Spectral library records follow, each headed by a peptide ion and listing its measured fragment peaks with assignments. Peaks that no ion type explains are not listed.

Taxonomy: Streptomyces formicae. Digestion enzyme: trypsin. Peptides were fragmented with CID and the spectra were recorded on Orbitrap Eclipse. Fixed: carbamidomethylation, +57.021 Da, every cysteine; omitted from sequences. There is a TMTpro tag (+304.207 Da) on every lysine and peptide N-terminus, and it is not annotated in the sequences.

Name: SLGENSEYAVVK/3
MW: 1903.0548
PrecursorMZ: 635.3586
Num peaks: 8
392.2371 3 b1
451.3150 88 y1
550.3790 100 y2
649.4600 22 y3
875.4241 1 b6-17
1021.5161 12 b7
1184.6030 2 b8
1255.6490 1 b9
Match confidence: almost certain